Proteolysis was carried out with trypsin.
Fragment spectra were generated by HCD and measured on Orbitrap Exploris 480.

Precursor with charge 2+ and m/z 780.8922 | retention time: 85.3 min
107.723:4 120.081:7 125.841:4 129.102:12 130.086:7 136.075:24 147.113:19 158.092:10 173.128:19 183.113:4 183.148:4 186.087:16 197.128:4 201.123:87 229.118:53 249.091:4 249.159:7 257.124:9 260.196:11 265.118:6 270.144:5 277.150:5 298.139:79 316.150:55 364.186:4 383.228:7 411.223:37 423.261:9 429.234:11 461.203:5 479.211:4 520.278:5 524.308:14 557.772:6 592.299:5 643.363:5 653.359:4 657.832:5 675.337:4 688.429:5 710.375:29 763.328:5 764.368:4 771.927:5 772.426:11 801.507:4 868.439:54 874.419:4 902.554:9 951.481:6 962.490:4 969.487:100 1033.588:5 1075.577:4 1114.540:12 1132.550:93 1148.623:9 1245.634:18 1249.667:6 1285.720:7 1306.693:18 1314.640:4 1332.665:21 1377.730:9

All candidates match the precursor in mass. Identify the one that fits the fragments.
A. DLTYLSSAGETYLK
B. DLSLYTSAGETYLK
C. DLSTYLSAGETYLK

(B)
b and y ions matched: 9 for A, 14 for B and 11 for C.

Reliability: 99%
Ion assignments: y9+ (969.487) | y10+ (1132.550) | a2+ (201.123) | b3-H2O+ (298.139) | b3+ (316.150) | y8+ (868.439) | b2+ (229.118) | b4-H2O+ (411.223) | y6+ (710.375) | imm(Y) (136.075) | y12+ (1332.665) | y1+ (147.113) | y11+ (1245.634) | y4+ (524.308) | y1-H2O+ (129.102) | y10-H2O+ (1114.540) | y2+ (260.196) | b4+ (429.234) | y3+ (423.261) | y1-NH3+ (130.086) | YT internal (265.118) | y10-H2O++ (557.772) | y9-H2O+ (951.481) | b5+ (592.299) | y12-H2O++ (657.832) | SLY internal (364.186) | b6-H2O+ (675.337)